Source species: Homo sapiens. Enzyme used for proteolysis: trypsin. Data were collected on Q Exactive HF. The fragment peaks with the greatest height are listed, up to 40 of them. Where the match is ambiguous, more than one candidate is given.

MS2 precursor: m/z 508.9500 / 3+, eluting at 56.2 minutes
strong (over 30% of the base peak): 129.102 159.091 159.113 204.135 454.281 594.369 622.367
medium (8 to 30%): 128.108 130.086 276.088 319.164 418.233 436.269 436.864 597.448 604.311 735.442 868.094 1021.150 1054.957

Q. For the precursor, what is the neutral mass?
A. Neutral mass = 3 × (m/z − 1.00728) = 1523.828 Da.

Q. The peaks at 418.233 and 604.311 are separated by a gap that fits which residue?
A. The observed gap, 186.078, agrees with the residue mass of tryptophan (W), 186.079.

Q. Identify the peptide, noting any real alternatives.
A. RLPSPALWWVN[Deamidated]GK - very high, 99%

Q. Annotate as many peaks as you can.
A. 129.102 [y_1-H2O+], 130.086 [y_1-NH3+], 159.091 [imm W], 204.135 [y_2+], 319.164 [y_3+], 418.233 [y_4+], 436.269 [b_4-H2O+], 454.281 [b_4+], 604.311 [y_5+], 622.367 [b_6+], 735.442 [b_7+]

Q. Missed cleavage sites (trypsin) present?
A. It contains 1, located after R1.

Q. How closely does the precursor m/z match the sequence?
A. Expected m/z 508.9489; deviation +2.2 ppm.

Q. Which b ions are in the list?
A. b4, b6 and b7.

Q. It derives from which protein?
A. Acyl-coenzyme A synthetase ACSM2A, mitochondrial (ACSM2A, Q08AH3), residues 63 to 75 (other genes whose proteins hold it: 1).